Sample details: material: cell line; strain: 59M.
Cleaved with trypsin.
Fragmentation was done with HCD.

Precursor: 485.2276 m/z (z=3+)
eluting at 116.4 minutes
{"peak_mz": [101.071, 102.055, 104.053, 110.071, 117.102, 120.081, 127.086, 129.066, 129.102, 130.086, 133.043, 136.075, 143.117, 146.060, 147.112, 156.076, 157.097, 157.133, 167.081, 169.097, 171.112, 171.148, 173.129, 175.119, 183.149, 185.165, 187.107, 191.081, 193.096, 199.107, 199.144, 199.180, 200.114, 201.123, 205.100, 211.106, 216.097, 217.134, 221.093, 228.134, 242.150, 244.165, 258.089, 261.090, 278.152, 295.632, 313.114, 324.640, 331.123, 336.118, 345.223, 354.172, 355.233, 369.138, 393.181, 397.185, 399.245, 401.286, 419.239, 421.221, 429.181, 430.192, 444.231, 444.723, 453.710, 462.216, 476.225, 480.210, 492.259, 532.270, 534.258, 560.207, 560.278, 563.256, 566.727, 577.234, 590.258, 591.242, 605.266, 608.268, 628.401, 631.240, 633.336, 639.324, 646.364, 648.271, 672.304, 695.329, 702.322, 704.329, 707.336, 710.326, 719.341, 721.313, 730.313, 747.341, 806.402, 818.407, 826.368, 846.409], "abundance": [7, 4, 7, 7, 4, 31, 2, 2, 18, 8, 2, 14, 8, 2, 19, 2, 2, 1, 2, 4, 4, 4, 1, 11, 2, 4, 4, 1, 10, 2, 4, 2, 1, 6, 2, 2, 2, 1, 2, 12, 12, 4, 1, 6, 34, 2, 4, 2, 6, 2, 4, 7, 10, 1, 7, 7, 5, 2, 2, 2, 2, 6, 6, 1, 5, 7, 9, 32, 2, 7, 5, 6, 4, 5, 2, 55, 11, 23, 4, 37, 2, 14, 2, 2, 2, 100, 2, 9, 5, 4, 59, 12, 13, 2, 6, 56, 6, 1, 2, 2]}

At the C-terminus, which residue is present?
K = lysine.

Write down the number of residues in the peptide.
It contains 12 residues.

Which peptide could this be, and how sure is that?
(carb)-RFDDAVVQSDMK
Confidence in the match: almost certain
Competing matches: n/a

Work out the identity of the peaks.
147.112 (y1+), 278.152 (y2+), 393.181 (y3+), 480.210 (y4+), 608.268 (y5+), 707.336 (y6+), 354.172 (y6++), 806.402 (y7+), 200.114 (b1+), 577.234 (b4+), 648.271 (b5+), 324.640 (b5++), 747.341 (b6+), 846.409 (b7+), 129.102 (y1-H2O+), 130.086 (y1-NH3+), 590.258 (y5-H2O+), 591.242 (y5-NH3+), 295.632 (y5-H2O++), 560.207 (b4-NH3+), 631.240 (b5-NH3+), 730.313 (b6-NH3+), 719.341 (a6+), 143.117 (int. AV-CO), 171.112 (int. AV), 171.148 (int. VV-CO), 199.144 (int. VV), 216.097 (int. QS), 228.134 (int. VQ), 313.114 (int. QSD-H2O), 331.123 (int. QSD), 430.192 (int. VQSD), 101.071 (imm(Q)), 104.053 (imm(M)), 120.081 (imm(F))